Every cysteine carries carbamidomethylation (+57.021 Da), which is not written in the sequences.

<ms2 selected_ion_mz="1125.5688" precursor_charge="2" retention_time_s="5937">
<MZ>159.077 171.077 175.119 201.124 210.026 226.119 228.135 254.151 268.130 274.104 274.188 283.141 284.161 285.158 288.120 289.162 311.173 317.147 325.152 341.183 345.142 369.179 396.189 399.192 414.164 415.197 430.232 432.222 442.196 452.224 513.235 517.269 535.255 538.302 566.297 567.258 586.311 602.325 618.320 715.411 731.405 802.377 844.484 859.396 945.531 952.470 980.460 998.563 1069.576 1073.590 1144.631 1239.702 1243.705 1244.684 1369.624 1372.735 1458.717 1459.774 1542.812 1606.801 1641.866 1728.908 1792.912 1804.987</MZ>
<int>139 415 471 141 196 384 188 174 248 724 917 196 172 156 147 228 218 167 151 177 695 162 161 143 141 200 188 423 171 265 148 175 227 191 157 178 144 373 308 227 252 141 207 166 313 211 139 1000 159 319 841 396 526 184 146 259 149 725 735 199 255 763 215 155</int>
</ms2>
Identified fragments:
175.119 → y1 +R
274.188 → y2 +V
517.269 → y4 +QD
618.320 → y5 +T
731.405 → y6 +L
844.484 → y7 +L
945.531 → y8 +T
1073.590 → y9 +Q
1144.631 → y10 +A
1243.705 → y11 +V
1372.735 → y12 +E
1459.774 → y13 +S
1606.801 → y14 +M(ox)
1792.912 → y16 +SV
159.077 → b2 +TG
274.104 → b3 +D
345.142 → b4 +A
1542.812 → y14-CH4SO
1728.908 → y16-CH4SO
317.147 → a4
Interpretation: TGDAISVM(ox)SEVAQTLLTQDVR (99%)
Modified residues: oxidation on M8
Chemical formula: C93H160N26O36S
Calculated mass: 2249.1209 Da
Error: +0.9 ppm
Explained intensity: 48%
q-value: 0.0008
Species: Homo sapiens
Order not fixed by the main ion series: T1-G2, S6-V7, Q18-D19

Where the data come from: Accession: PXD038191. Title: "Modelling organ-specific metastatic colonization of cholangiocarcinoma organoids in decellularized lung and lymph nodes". The sample under study is from Homo sapiens. Sample details: material: decellularized lung tissue. The sample was digested using trypsin. MS2 spectra: HCD, acquired on Orbitrap Fusion Lumos.